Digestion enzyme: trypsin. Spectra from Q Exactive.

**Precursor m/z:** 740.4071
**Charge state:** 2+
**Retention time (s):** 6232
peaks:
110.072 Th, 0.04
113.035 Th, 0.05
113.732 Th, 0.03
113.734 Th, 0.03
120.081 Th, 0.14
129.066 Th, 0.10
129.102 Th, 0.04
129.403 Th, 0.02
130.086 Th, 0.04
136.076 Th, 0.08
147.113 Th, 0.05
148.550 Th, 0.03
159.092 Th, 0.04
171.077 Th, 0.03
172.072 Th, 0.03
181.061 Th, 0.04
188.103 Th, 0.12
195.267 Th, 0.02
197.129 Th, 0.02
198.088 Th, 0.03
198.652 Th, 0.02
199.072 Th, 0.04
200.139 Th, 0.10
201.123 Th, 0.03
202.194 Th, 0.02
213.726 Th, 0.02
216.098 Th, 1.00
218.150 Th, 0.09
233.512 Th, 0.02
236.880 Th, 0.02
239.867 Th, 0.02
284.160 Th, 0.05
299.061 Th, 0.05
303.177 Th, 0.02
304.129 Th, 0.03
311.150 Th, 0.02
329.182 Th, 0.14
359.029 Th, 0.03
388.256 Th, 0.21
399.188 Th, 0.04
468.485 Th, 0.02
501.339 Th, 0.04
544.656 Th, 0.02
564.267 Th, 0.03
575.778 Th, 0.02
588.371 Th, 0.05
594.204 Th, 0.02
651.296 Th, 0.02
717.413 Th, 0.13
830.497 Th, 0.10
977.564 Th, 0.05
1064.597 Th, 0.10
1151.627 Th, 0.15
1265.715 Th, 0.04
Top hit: TNISSFLESIGLAK (prob. 99%)
Formula: C66H110N16O22; Monoisotopic mass: 1478.7981 Da; Precursor error: +1.1 ppm; Explained intensity: 72%; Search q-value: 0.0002; Measured neutral mass: 1478.800 Da
Assignments: {"imm(F)": 120.08, "y1-H2O": 129.10, "y1-NH3": 130.09, "y1": 147.11, "a2": 188.10, "b2-H2O": 198.09, "b2-NH3": 199.07, "y2-H2O": 200.14, "y2-NH3": 201.12, "b2": 216.10, "y2": 218.15, "b3": 329.18, "y4": 388.26, "b4-NH3": 399.19, "y5": 501.34, "y6": 588.37, "y7": 717.41, "y8": 830.50, "y9": 977.56, "y10": 1064.60, "y11": 1151.63}